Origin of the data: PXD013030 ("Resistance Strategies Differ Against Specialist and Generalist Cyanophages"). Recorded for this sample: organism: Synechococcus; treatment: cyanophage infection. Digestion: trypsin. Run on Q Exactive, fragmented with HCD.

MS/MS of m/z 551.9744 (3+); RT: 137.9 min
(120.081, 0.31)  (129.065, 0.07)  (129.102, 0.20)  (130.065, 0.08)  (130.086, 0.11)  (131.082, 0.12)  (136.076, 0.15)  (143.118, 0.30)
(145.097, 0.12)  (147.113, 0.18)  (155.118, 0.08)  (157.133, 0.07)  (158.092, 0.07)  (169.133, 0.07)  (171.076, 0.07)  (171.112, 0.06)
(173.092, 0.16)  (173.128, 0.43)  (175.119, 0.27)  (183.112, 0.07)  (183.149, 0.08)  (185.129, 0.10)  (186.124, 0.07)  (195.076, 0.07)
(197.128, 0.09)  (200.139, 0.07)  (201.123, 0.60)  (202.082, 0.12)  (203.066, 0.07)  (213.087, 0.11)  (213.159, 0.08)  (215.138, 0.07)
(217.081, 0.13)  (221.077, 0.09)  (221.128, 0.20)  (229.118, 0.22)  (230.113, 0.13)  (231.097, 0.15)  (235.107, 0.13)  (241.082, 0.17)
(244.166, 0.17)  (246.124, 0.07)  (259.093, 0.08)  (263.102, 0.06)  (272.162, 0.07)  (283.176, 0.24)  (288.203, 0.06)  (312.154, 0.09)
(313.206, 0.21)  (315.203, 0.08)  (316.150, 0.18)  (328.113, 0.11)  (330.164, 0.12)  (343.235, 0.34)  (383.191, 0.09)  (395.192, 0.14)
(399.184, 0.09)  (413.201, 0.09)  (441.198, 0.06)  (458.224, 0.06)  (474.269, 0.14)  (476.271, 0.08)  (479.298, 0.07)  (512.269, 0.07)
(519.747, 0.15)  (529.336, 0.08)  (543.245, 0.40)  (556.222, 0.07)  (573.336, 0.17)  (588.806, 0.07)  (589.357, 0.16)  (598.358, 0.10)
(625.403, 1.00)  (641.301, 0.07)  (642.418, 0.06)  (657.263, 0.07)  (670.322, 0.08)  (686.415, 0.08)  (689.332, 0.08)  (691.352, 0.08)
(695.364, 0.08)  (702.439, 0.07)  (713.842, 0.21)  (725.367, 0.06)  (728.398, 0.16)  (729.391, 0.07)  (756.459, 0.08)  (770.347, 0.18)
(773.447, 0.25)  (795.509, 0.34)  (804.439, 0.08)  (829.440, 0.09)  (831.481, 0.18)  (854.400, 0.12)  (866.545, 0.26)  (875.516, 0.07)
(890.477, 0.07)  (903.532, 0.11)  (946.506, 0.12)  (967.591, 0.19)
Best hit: EESIDLTAGIPK[+57.0215]PVK
How sure: 0.75
Also possible: none
Observed mass: 1652.901 Da
Peak assignments: 147.113 y(1) +K | 343.235 y(3) +PV | 625.403 y(5) +PK[+57.0215] | 313.206 y(5)++ | 795.509 y(7) +GI | 866.545 y(8) +A | 967.591 y(9) +T | 598.358 y(11)++ +DL | 259.093 b(2) +EE | 129.102 y(1)-H2O | 130.086 y(1)-NH3 | 241.082 b(2)-H2O | 328.113 b(3)-H2O | 441.198 b(4)-H2O | 556.222 b(5)-H2O | 231.097 a(2) | 230.113 int(TAG) | 312.154 int(ESI-H2O) | 316.150 int(SID) | 330.164 int(ESI) | 479.298 int(PK[+57.0215]PV)